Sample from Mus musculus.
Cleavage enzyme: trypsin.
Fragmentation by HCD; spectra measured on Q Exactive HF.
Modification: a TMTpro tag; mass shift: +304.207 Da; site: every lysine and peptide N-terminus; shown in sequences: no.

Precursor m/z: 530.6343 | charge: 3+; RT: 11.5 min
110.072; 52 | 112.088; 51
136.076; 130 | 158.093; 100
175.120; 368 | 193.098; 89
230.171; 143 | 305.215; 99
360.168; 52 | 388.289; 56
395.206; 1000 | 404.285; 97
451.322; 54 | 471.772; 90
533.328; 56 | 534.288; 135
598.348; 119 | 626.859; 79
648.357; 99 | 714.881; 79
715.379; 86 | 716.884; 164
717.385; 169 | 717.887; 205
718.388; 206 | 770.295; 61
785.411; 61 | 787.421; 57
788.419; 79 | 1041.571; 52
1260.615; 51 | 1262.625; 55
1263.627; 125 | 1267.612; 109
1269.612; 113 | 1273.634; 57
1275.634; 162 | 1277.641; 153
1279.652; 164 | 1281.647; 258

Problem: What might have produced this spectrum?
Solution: VEDKDGYR, very high

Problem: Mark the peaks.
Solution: 175.120: y1, 395.206: y3, 471.772: y5^2+, 404.285: b1, 533.328: b2, 648.357: b3, 598.348: b5^2+, 626.859: b6^2+, 158.093: y1-17, 112.088: imm. R-17, 136.076: imm. Y, 305.215: intact tag

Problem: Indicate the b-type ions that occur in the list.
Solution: b1, b2, b3, b5 and b6.

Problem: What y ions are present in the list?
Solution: y1, y3 and y5.